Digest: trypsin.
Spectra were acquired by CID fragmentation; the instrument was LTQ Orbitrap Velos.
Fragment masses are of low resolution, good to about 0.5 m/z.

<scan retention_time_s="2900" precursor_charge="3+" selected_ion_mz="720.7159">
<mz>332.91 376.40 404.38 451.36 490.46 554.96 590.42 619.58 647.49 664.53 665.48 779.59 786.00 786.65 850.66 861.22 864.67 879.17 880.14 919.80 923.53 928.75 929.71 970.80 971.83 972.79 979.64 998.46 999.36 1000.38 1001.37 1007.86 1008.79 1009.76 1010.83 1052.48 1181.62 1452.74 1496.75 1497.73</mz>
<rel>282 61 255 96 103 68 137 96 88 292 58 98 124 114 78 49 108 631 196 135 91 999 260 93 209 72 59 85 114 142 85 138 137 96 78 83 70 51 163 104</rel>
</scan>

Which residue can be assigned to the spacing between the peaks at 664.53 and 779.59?
With a residue mass of 115.03, aspartate (D) matches the gap of 115.06.

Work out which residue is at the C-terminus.
K (lysine).

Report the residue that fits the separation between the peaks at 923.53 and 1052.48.
Measured gap 128.95 versus residue mass 129.04: a match to glutamate (E).

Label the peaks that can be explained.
[(451.36, "y1"), (664.53, "y3"), (332.91, "y3++"), (779.59, "y4"), (979.64, "y6"), (490.46, "y6++"), (554.96, "y7++"), (619.58, "y8++"), (786.00, "y11++"), (850.66, "y12++"), (879.17, "y13++"), (404.38, "b1"), (590.42, "b3"), (923.53, "b6"), (1052.48, "b7"), (1181.62, "b8"), (1496.75, "b11"), (376.40, "a1"), (647.49, "b4 or y3-NH3"), (665.48, "y3 13C"), (1497.73, "b11 13C")]

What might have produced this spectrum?
[iTRAQ8plex]-VGEGFEEETVDGRK[iTRAQ8plex] (99%)